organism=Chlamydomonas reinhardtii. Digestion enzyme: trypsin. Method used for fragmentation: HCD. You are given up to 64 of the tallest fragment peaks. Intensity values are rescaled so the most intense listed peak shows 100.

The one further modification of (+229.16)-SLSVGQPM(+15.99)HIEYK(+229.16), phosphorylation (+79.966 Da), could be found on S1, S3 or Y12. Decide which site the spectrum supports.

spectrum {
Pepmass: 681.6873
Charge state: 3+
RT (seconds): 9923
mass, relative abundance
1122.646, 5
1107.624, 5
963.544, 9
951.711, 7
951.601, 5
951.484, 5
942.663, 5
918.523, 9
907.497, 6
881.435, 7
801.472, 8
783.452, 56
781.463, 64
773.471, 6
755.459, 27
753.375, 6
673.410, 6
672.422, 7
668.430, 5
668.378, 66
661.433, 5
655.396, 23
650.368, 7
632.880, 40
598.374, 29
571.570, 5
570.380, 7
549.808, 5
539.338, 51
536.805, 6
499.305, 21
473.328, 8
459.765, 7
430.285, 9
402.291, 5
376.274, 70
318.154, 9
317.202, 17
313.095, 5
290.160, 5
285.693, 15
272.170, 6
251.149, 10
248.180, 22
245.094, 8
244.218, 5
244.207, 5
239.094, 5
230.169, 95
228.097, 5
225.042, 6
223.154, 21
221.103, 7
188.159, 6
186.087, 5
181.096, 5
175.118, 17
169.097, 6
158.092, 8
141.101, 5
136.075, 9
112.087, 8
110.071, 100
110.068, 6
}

With the modification on S3 there is a fit to b1 at 317.202 and b2 at 430.285; with it on S1 there is not. Judged by y2 at 539.338, y3 at 668.378 and y4 at 781.463, the fit is to S3 and not to Y12. Localized to S3: (+229.16)-SLS(+79.97)VGQPM(+15.99)HIEYK(+229.16).

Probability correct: 99%
What each peak is: immonium H (110.071), immonium Y (136.075), internal GQ-CO (158.092), internal GQ (186.087), internal HI-CO (223.154), whole tag (230.169), internal PM(+15.99) (245.094), internal HI (251.149), b1 (317.202), y1 (376.274), a2 (402.291), b2 (430.285), y5 2+ (459.765), b3-H3PO4 (499.305), y2 (539.338), b4-H3PO4 (598.374), y3-H2O (650.368), b5-H3PO4 (655.396), y3 (668.378), b5 (753.375), y4 (781.463), b6-H3PO4 (783.452), b6 (881.435), y5 (918.523)